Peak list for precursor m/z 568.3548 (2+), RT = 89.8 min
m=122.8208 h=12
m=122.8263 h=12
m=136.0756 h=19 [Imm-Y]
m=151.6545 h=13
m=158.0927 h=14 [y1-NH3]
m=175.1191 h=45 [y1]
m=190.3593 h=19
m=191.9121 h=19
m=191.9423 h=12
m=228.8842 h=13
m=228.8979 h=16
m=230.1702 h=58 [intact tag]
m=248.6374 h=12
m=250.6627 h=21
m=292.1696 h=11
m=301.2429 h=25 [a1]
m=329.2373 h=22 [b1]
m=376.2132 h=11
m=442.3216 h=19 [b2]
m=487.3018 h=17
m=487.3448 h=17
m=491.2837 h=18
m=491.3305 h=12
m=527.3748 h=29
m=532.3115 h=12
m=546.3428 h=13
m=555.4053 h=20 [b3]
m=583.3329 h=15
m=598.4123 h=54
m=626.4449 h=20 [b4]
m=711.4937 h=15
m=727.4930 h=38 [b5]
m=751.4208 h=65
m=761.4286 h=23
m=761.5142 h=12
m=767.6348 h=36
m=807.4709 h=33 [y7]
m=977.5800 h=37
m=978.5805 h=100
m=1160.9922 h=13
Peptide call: [TMT6plex]-VILATYAR
Certainty: 99%
Elemental formula: C50[13C]4H91N12[15N]O13; Calculated monoisotopic mass: 1134.6964 Da; Precursor error: -1.2 ppm; Matched intensity: 32%; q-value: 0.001; Order not shown by the fragments: Y6-A7
Another precursor seems to contribute: [TMT6plex]-ILAAINQPAHASIR/3 at m/z 568.68, with b3 527.3748, y5 583.3329, b4 598.4123, b5 711.4937, y7 751.4208

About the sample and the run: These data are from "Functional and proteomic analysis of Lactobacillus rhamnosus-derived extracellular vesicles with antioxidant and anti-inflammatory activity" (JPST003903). Sample species: Lacticaseibacillus rhamnosus. The sample: strain: BS-Pro-8 (KCTC 15876BP); material: bacterial vesicles (extracellular vesicles and cell-derived vesicles, pooled); method: TMT 6-plex, nano-LC C18, Orbitrap Exploris 480; tmt channels: extracellular vesicles and cell-derived vesicles. The protease here was trypsin. The fragments were produced by HCD.